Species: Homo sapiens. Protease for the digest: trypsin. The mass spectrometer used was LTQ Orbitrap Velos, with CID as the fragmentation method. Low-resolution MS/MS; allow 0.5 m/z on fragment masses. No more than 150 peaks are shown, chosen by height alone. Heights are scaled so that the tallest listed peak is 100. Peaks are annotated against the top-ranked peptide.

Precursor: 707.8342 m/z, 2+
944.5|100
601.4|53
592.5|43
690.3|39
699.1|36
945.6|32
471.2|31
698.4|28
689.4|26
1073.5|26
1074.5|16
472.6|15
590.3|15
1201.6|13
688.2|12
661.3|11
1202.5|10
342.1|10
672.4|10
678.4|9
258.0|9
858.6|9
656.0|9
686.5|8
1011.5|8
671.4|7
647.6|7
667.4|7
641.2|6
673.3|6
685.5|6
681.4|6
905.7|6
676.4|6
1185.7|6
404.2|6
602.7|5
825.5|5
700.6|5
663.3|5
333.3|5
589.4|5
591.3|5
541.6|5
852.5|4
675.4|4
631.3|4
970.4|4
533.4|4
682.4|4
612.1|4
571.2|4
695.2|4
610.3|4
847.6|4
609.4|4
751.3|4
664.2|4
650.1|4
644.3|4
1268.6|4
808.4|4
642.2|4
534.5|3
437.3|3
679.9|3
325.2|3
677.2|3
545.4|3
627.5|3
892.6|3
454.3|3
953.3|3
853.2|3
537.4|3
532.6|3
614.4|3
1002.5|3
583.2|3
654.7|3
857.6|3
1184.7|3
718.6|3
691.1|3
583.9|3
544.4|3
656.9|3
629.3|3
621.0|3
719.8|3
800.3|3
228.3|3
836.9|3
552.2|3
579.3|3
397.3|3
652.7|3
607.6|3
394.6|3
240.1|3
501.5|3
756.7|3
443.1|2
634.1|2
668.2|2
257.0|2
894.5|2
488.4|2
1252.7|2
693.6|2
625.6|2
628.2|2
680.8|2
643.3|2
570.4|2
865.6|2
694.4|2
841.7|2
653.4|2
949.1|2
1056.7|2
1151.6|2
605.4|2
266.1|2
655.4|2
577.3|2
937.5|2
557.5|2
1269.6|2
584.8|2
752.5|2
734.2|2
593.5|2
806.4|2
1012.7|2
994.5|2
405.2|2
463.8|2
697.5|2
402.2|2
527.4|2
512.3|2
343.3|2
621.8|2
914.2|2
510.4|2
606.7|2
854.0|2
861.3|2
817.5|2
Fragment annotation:
325.2,b3-NH3
333.3,y2
342.1,b3
404.2,y3
405.2,y3 M+1
471.2,b4
472.6,y8^2
590.3,y5
591.3,y5 M+1
601.4,y10^2
699.1,p-H2O^2
808.4,b7-NH3
944.5,y8
945.6,y8 M+1
1011.5,b9
1012.7,b9 M+1
1073.5,y9
1074.5,y9 M+1
1201.6,y10
1202.5,y10 M+1
1268.6,b11
1269.6,b11 M+1
Best hit: NVQEPEQGEAWK [99%]
Mods: none; Molecular formula: C61H91N17O22; Backbone bonds with an ion: 7 of 11